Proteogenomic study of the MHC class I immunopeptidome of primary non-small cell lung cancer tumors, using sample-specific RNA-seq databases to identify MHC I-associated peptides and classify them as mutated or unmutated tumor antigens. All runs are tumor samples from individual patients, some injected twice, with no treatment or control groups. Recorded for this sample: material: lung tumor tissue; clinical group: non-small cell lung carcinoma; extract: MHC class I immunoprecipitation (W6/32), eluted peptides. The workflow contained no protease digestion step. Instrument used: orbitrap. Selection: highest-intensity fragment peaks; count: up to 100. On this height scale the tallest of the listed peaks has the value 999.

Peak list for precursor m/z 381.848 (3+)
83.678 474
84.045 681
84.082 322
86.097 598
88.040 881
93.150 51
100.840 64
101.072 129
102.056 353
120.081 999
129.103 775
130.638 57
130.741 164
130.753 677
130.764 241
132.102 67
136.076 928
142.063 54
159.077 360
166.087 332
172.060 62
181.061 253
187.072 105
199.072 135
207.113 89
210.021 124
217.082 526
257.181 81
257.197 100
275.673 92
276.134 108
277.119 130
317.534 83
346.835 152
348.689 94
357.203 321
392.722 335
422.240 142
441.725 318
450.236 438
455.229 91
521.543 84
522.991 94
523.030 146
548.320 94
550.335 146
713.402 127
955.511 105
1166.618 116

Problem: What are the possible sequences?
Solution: DEDAYKKQF (confidence 99%)

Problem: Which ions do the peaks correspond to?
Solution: E-H2O immonium (84.045), K-NH3 immonium (84.082), a1 (88.040), Q immonium (101.072), E immonium (102.056), F immonium (120.081), Y immonium (136.076), DA-CO internal (159.077), y1 (166.087), DA internal (187.072), a2 (217.082), KK internal (257.197), y4²⁺ (275.673), y2-H2O (276.134), y2-NH3 (277.119), y5-NH3²⁺ (348.689), y5²⁺ (357.203), y6²⁺ (392.722), y3 (422.240), y7-NH3²⁺ (441.725), y7²⁺ (450.236), YKKQ internal (548.320), y4 (550.335), y5 (713.402)

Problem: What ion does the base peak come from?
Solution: m/z 120.081 is F immonium: the immonium ion of phenylalanine.